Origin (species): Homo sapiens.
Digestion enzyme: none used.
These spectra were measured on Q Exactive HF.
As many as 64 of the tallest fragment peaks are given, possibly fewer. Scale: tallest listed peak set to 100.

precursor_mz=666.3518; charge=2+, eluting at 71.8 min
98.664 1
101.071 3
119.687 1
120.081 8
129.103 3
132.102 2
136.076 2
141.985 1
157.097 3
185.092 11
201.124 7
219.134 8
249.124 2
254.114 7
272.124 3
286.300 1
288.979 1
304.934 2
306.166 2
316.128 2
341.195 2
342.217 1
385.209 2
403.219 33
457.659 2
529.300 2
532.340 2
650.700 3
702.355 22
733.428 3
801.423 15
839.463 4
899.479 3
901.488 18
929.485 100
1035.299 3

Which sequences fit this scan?
SPRFVDVQPSSL
Confidence: almost certain

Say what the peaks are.
101.071 Imm-Q; 120.081 Imm-F; 132.102 y1; 157.097 a2; 185.092 b2; 201.124 y2-H2O; 219.134 y2; 254.114 int(PSS-H2O); 272.124 int(PSS); 306.166 y3; 341.195 b3; 385.209 y4-H2O; 403.219 y4; 702.355 b6; 801.423 b7; 901.488 a8; 929.485 b8

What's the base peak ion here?
m/z 929.485: b8, the first 8 residues (SPRFVDVQ), charge 1+.

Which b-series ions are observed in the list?
b2, b3, b6, b7 and b8.